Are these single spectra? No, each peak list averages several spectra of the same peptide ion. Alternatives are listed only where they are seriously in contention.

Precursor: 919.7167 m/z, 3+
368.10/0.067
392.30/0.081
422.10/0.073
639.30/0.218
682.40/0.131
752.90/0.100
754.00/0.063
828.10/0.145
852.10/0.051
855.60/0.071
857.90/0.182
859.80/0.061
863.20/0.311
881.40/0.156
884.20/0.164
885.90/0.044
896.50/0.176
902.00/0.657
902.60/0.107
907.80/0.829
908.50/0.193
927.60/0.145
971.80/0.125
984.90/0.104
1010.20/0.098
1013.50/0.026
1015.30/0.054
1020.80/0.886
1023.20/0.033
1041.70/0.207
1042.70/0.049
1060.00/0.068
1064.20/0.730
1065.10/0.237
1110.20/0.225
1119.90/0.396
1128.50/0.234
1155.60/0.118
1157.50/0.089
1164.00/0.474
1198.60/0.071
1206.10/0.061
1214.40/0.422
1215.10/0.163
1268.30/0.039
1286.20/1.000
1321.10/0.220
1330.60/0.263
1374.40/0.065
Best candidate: VSGSTAQSADEASGHESDASEDTFSER, probability 90%
Molecular formula: C108H165N33O52; Calculated mass: 2756.1281 Da; Source protein: Telomere length regulator taz1 (taz1, P79005); Organism: Schizosaccharomyces pombe; Order not fixed by the main ion series: V1-S2, G3-S4, T5-Q7, A12-D22, F24-R27
Assignments:
- y5, 639.30
- y25+++, 857.90
- y16++, 863.20
- y17++, 927.60
- y18++, 984.90
- b11-H2O, 1015.30
- y19++, 1020.80
- b22++, 1060.00
- y20++, 1064.20
- b23++, 1110.20
- y23++, 1214.40
- y25++, 1286.20

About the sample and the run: Sample from Schizosaccharomyces pombe. For these spectra the fragmentation method was CID. Low-resolution MS/MS; allow 0.5 m/z on fragment masses.